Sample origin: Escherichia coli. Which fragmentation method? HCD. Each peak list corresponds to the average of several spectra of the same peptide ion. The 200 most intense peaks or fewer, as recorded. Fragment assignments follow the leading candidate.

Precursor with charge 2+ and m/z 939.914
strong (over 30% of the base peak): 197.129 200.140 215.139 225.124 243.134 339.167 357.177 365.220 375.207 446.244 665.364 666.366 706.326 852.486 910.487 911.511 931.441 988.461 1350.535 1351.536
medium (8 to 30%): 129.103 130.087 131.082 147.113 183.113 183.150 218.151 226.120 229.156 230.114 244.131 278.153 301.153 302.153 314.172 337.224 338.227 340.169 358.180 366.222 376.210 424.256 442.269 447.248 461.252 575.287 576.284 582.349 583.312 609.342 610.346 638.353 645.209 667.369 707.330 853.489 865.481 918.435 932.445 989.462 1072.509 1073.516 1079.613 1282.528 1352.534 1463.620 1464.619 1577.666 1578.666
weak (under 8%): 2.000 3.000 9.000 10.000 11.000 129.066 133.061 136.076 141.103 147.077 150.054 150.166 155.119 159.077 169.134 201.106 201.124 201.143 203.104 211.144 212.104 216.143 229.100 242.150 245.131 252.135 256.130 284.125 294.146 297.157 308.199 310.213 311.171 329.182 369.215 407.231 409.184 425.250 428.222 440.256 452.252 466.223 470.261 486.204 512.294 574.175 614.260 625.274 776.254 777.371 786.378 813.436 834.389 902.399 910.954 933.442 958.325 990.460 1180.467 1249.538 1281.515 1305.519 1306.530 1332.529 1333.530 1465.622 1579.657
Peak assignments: 147.113 y1, 278.153 y2, 375.207 y3, 446.244 y4, 575.287 y5, 706.326 y6, 777.371 y7, 834.389 y8, 931.441 y9, 466.223 y9++, 988.461 y10, 243.134 b2, 357.177 b3, 470.261 b4, 129.103 y1-H2O, 130.087 y1-NH3, 225.124 b2-H2O, 339.167 b3-H2O, 452.252 b4-H2O, 215.139 a2, 329.182 a3, 442.269 a4, 212.104 int(GPG), 226.120 int(PGA), 486.204 int(PGAME), 216.143 a2 isotope, 340.169 b3-H2O isotope, 358.180 b3 isotope, 376.210 y3 isotope, 447.248 y4 isotope, 707.330 y6 isotope, 932.445 y9 isotope, 933.442 y9 2nd isotope, 989.462 y10 isotope, 990.460 y10 2nd isotope
Peptide: ELNICTGC[Carbamidomethyl]GPGAMEAPMK [0.99]
Molecular formula: C76H127N21O26S4; Calculated monoisotopic mass: 1877.8144 Da; Intensity explained: 34%; From protein: Pyrimidine/purine nucleotide 5'-monophosphate nucleosidase (ppnN, P0ADR8); Protein positions: 178-195; Species: Escherichia coli; Order not fixed by the main ion series: E1-L2, C5-C8